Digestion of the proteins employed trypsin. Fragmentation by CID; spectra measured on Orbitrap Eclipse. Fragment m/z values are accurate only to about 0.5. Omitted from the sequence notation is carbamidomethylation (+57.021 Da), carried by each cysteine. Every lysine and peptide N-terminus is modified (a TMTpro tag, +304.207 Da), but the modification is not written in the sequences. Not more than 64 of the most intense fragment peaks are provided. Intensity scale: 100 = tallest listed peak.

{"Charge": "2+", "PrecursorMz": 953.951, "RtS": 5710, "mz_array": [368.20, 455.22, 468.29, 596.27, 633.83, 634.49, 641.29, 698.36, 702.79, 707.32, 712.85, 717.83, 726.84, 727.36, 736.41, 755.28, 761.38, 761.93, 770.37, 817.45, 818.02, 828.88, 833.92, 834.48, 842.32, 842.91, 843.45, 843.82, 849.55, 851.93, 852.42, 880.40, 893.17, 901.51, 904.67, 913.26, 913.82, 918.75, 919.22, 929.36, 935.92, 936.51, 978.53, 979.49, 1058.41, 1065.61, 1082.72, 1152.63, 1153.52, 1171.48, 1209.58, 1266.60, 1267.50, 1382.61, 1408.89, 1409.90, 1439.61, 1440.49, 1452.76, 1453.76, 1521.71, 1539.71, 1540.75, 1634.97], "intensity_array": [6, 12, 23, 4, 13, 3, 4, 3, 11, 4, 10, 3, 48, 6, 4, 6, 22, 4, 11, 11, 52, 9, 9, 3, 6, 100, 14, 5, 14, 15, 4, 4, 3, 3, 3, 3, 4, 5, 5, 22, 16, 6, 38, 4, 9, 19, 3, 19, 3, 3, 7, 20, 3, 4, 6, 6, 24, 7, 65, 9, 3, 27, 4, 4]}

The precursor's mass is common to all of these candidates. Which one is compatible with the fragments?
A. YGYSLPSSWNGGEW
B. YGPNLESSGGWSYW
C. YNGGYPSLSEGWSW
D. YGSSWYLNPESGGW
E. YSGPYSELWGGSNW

B, sequence YGPNLESSGGWSYW.

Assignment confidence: 99%
Annotated peaks:
* 368.20 = y2
* 455.22 = y3
* 641.29 = y4
* 698.36 = y5
* 755.28 = y6
* 842.32 = y7
* 929.36 = y8
* 1058.41 = y9
* 1171.48 = y10
* 1382.61 = y12
* 1439.61 = y13
* 468.29 = b1
* 736.41 = b4
* 849.55 = b5
* 978.53 = b6
* 1065.61 = b7
* 1152.63 = b8
* 1209.58 = b9
* 1266.60 = b10
* 1452.76 = b11
* 1539.71 = b12
* 1521.71 = b12-H2O
* 979.49 = b6 isotope
* 1440.49 = y13 isotope
* 1453.76 = b11 isotope
* 1540.75 = b12 isotope